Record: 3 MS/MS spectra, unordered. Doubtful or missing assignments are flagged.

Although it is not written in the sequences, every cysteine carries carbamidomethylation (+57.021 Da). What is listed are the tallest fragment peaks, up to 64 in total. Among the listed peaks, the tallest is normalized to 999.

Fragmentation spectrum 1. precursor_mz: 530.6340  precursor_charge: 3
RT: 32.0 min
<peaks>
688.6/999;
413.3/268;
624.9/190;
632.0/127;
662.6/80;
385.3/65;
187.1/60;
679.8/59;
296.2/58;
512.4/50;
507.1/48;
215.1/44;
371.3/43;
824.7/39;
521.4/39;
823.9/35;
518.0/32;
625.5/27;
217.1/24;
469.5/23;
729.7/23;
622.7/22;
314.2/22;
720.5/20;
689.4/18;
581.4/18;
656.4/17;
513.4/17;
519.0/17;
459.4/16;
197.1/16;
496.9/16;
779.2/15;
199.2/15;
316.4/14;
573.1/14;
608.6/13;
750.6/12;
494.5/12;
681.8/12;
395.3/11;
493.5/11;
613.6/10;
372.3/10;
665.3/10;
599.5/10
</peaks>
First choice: TIITYKLTSLHSVN - 65%; TLITYKLTSLHSVN - 35%
Neutral mass: 1588.880 Da
Annotated peaks (best match):
<peaks>
688.6/999 <y12++>;
413.3/268 <?>;
624.9/190 <?>;
632.0/127 <y11++>;
662.6/80 <?>;
385.3/65 <?>;
187.1/60 <a2+>;
679.8/59 <?>;
296.2/58 <?>;
512.4/50 <?>;
507.1/48 <?>;
215.1/44 <?>;
371.3/43 <?>;
824.7/39 <?>;
521.4/39 <?>;
823.9/35 <?>;
518.0/32 <?>;
625.5/27 <?>;
217.1/24 <?>;
469.5/23 <?>;
729.7/23 <b13++>;
622.7/22 <?>;
314.2/22 <?>;
720.5/20 <b6+>;
689.4/18 <?>;
581.4/18 <?>;
656.4/17 <?>;
513.4/17 <?>;
519.0/17 <?>;
459.4/16 <?>;
197.1/16 <?>;
496.9/16 <?>;
779.2/15 <?>;
199.2/15 <?>;
316.4/14 <?>;
573.1/14 <?>;
608.6/13 <?>;
750.6/12 <?>;
494.5/12 <?>;
681.8/12 <?>;
395.3/11 <?>;
493.5/11 <?>;
613.6/10 <?>;
372.3/10 <?>;
665.3/10 <?>;
599.5/10 <?>
</peaks>

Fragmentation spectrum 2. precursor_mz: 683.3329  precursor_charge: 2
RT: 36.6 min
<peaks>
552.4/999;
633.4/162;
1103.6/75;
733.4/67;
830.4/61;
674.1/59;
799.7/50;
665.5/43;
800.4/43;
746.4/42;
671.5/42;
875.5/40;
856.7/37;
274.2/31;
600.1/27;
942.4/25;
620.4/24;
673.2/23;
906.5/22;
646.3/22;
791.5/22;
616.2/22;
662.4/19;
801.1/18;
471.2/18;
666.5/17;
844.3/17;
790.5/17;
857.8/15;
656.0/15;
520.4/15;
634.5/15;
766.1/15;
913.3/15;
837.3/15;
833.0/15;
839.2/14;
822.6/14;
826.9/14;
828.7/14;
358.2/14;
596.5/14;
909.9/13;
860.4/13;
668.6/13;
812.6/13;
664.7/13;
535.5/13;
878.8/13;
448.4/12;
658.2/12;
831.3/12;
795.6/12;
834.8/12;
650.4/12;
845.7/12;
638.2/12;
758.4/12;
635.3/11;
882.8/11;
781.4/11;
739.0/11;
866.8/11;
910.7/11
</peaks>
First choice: VYPMEIPM(ox)DVR - 99%
PTMs: oxidation on M8; Precursor error: +3.2 ppm; Explained intensity: 61%; Neutral mass: 1364.651 Da
Annotated peaks:
<peaks>
552.4/999 <y9++>;
633.4/162 <y5+>;
1103.6/75 <y9+>;
733.4/67 <b6+>;
830.4/61 <b7+>;
674.1/59 <?>;
799.7/50 <?>;
665.5/43 <?>;
800.4/43 <?>;
746.4/42 <y6+>;
671.5/42 <?>;
875.5/40 <y7+>;
856.7/37 <?>;
274.2/31 <y2+>;
600.1/27 <?>;
942.4/25 <?>;
620.4/24 <b5+>;
673.2/23 <?>;
906.5/22 <?>;
646.3/22 <?>;
791.5/22 <?>;
616.2/22 <?>;
662.4/19 <?>;
801.1/18 <?>;
471.2/18 <?>;
666.5/17 <?>;
844.3/17 <?>;
790.5/17 <?>;
857.8/15 <?>;
656.0/15 <?>;
520.4/15 <?>;
634.5/15 <y5+ iso1>;
766.1/15 <?>;
913.3/15 <?>;
837.3/15 <?>;
833.0/15 <?>;
839.2/14 <?>;
822.6/14 <?>;
826.9/14 <?>;
828.7/14 <?>;
358.2/14 <?>;
596.5/14 <?>;
909.9/13 <?>;
860.4/13 <?>;
668.6/13 <?>;
812.6/13 <?>;
664.7/13 <?>;
535.5/13 <?>;
878.8/13 <?>;
448.4/12 <?>;
658.2/12 <?>;
831.3/12 <b7+ iso1>;
795.6/12 <?>;
834.8/12 <?>;
650.4/12 <?>;
845.7/12 <?>;
638.2/12 <?>;
758.4/12 <?>;
635.3/11 <?>;
882.8/11 <?>;
781.4/11 <?>;
739.0/11 <?>;
866.8/11 <?>;
910.7/11 <?>
</peaks>

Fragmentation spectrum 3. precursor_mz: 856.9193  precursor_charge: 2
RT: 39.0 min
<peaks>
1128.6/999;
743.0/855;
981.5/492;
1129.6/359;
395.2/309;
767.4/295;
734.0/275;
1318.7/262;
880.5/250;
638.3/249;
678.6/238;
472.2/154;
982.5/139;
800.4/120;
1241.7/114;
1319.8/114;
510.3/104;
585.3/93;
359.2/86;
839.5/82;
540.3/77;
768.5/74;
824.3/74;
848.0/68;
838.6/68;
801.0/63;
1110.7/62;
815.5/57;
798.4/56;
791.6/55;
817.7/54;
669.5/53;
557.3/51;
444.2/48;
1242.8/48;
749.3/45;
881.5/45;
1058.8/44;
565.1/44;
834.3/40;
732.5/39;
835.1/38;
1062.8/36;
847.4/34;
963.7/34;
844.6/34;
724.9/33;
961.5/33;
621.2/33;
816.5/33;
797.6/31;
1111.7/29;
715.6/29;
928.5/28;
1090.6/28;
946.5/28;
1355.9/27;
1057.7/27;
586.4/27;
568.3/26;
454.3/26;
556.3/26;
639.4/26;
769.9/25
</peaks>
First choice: IDENIFTLEKDGYR - 99%
PTMs: none; Precursor error: -10.3 ppm; Explained intensity: 83%; Neutral mass: 1711.824 Da
Annotated peaks:
<peaks>
1128.6/999 <y9+>;
743.0/855 <y12++>;
981.5/492 <y8+>;
1129.6/359 <y9+ iso1>;
395.2/309 <y3+>;
767.4/295 <y6+>;
734.0/275 <y12-H2O++>;
1318.7/262 <b11+>;
880.5/250 <y7+>;
638.3/249 <y5+>;
678.6/238 <y11++>;
472.2/154 <b4+>;
982.5/139 <y8+ iso1>;
800.4/120 <y13++>;
1241.7/114 <y10+>;
1319.8/114 <b11+ iso1>;
510.3/104 <y4+>;
585.3/93 <b5+>;
359.2/86 <?>;
839.5/82 <?>;
540.3/77 <?>;
768.5/74 <y6+ iso1>;
824.3/74 <?>;
848.0/68 <p-H2O++>;
838.6/68 <?>;
801.0/63 <?>;
1110.7/62 <y9-H2O+>;
815.5/57 <b7-H2O+>;
798.4/56 <?>;
791.6/55 <?>;
817.7/54 <?>;
669.5/53 <?>;
557.3/51 <a5+>;
444.2/48 <a4+>;
1242.8/48 <y10+ iso1>;
749.3/45 <y6-H2O+>;
881.5/45 <y7+ iso1>;
1058.8/44 <?>;
565.1/44 <?>;
834.3/40 <?>;
732.5/39 <b6+>;
835.1/38 <?>;
1062.8/36 <?>;
847.4/34 <?>;
963.7/34 <?>;
844.6/34 <?>;
724.9/33 <?>;
961.5/33 <?>;
621.2/33 <?>;
816.5/33 <?>;
797.6/31 <?>;
1111.7/29 <?>;
715.6/29 <?>;
928.5/28 <b8-H2O+>;
1090.6/28 <?>;
946.5/28 <b8+>;
1355.9/27 <y11+>;
1057.7/27 <b9-H2O+>;
586.4/27 <b5+ iso1>;
568.3/26 <b5-NH3+>;
454.3/26 <b4-H2O+>;
556.3/26 <?>;
639.4/26 <y5+ iso1>;
769.9/25 <?>
</peaks>

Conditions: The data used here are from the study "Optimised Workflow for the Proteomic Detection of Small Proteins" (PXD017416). Species of origin: Bacillus subtilis subsp. subtilis str. 168. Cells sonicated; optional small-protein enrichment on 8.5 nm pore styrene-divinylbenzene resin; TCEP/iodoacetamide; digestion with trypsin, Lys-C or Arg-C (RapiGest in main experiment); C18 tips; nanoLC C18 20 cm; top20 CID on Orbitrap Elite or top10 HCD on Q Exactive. Sample details: strain: 168 trp+; material: cells (intracellular proteins); extract: Arg-C digest; method: LTQ Orbitrap Elite, CID. Enzyme: trypsin. Fragmented by CID. Fragments were measured at unit resolution, so match them within 0.5 m/z.